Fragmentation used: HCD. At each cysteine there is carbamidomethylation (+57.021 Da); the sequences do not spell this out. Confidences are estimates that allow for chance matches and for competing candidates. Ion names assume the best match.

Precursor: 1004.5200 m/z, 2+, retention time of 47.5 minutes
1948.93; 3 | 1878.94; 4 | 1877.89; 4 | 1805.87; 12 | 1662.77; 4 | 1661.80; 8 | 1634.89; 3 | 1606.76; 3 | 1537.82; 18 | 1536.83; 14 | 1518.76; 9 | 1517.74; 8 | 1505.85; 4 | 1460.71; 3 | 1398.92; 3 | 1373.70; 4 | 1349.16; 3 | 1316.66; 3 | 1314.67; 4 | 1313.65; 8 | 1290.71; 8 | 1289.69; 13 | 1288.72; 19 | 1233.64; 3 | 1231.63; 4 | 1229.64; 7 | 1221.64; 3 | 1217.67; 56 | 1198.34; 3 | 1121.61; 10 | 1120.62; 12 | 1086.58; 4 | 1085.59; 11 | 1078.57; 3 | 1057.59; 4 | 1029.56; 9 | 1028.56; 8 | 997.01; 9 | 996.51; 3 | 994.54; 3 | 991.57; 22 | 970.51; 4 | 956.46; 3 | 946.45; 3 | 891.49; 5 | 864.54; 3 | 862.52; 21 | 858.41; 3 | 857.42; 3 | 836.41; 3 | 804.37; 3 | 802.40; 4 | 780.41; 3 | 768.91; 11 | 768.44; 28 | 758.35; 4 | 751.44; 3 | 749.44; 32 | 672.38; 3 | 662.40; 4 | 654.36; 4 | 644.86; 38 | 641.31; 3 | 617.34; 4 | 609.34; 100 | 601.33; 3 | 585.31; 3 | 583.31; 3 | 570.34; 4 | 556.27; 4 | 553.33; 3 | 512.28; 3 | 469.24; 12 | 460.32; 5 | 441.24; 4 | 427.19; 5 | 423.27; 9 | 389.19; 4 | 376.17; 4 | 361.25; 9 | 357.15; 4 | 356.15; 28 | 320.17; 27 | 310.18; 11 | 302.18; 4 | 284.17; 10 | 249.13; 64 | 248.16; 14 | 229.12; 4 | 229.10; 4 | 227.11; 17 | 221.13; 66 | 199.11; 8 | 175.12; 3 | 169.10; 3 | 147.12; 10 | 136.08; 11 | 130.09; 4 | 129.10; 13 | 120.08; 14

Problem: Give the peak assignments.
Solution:
* 147.12 = y1 +K
* 248.16 = y2 +T
* 361.25 = y3 +L
* 460.32 = y4 +V
* 662.40 = y6 +AM
* 749.44 = y7 +S
* 862.52 = y8 +I
* 991.57 = y9 +E
* 1217.67 = y11 +PE
* 609.34 = y11++
* 1288.72 = y12 +A
* 644.86 = y12++
* 1536.83 = y14 +TF
* 768.91 = y14++
* 129.10 = y1-H2O
* 130.09 = y1-NH3
* 320.17 = int. TFA
* 356.15 = int. PEE
* 389.19 = int. SAMV
* 427.19 = int. APEE
* 469.24 = int. PEEI
* 556.27 = int. PEEIS
* 120.08 = immonium F

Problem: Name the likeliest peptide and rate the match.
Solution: GGQTKTFAPEEISAMVLTK [probable]

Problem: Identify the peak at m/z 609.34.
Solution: You are looking at y11++ at m/z 609.34, which corresponds to the last 11 residues (PEEISAMVLTK), charge 2+.

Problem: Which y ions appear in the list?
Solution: y1, y2, y3, y4, y6, y7, y8, y9, y11, y12 and y14.